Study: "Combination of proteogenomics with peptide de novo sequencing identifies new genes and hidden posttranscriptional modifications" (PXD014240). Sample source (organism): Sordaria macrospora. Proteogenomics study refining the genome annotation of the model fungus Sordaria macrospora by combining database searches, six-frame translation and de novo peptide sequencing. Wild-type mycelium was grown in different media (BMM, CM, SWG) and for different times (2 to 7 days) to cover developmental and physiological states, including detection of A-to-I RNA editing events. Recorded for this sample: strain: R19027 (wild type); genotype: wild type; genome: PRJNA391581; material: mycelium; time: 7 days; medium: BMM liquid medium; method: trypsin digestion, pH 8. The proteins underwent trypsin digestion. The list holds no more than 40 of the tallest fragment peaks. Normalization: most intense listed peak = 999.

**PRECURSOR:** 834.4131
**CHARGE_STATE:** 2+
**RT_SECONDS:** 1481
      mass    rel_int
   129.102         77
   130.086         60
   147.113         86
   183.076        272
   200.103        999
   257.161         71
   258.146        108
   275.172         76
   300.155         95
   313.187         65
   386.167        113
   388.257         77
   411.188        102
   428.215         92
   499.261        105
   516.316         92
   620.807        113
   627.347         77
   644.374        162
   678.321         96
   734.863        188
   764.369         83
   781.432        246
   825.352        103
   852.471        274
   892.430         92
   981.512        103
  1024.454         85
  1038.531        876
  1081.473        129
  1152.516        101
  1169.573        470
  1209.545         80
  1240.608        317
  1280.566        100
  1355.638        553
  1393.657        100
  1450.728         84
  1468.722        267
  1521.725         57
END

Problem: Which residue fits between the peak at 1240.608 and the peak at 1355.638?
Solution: Between the peaks lies a gap of 115.030, matching aspartate (D), for which the residue mass is 115.027.

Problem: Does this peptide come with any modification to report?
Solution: Nope.

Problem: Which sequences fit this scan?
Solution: AQIDAMGEAHQQLQK 0.99

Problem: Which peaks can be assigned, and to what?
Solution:
- b2, 200.10
- y9, 1038.53
- y12, 1355.64
- y10, 1169.57
- y11, 1240.61
- y7, 852.47
- b2-NH3, 183.08
- y13, 1468.72
- y6, 781.43
- y13++, 734.86
- y5, 644.37
- y11++, 620.81
- y2-NH3, 258.15
- y8, 981.51
- b4-NH3, 411.19
- b11, 1152.52
- b13, 1393.66
- b12, 1280.57
- y12++, 678.32
- internal IDA, 300.16
- y4, 516.32
- b4, 428.22
- y1, 147.11
- b10, 1024.45
- y13-H2O, 1450.73
- y1-H2O, 129.10
- y5-NH3, 627.35
- y3, 388.26
- y2, 275.17
- y2-H2O, 257.16
- b3, 313.19
- y1-NH3, 130.09
- b14, 1521.73

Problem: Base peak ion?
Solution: The peak at m/z 200.103 comes from b2, that is, the first 2 residues (AQ), charge 1+.

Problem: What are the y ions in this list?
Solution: y1, y2, y3, y4, y5, y6, y7, y8, y9, y10, y11, y12 and y13.

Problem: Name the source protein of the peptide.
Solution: GATA-type domain-containing protein (SMACR_09133, A0A8S8ZCD0), residues 331 to 345.